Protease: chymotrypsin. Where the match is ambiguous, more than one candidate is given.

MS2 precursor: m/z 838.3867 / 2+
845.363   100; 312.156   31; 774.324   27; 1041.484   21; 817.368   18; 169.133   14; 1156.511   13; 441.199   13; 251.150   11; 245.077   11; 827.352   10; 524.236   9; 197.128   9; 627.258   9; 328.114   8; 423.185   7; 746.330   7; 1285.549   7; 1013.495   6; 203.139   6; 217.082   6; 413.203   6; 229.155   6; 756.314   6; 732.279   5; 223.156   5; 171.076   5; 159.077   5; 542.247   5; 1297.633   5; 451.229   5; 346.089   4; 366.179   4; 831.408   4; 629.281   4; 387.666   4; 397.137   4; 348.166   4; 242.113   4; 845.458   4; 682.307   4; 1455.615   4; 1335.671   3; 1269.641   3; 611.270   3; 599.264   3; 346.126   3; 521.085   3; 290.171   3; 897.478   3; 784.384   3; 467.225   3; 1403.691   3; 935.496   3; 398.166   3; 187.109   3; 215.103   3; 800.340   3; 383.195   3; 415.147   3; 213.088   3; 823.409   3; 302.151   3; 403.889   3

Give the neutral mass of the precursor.
That works out to 1674.759 Da: (m/z − 1.00728) × 2.

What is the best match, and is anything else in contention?
* HLDTC(+57.02)FAPVDETSAL (high)

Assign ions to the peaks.
845.363 (b7); 312.156 (internal-PVD); 774.324 (b6); 1041.484 (b9); 817.368 (a7); 169.133 (internal-PV-CO); 1156.511 (b10); 441.199 (internal-PVDE); 251.150 (b2); 245.077 (internal-DE); 827.352 (b7-H2O); 197.128 (internal-PV); 627.258 (b5); 328.114 (internal-DET-H2O); 423.185 (b7++); 746.330 (a6); 1285.549 (b11); 203.139 (y2); 217.082 (internal-DT); 756.314 (b6-H2O); 223.156 (a2); 159.077 (internal-SA); 542.247 (internal-PVDET); 366.179 (b3); 831.408 (y8); 629.281 (internal-PVDETS); 348.166 (b3-H2O); 1455.615 (b13-H2O); 599.264 (a5); 346.126 (internal-DET); 290.171 (y3); 467.225 (b4); 187.109 (internal-VD-CO); 215.103 (internal-VD); 383.195 (internal-APVD)

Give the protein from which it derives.
Uncharacterized protein ZK1307.1 (ZK1307.1, Q09359), residues 178 to 192 (other genes whose proteins hold it: 1).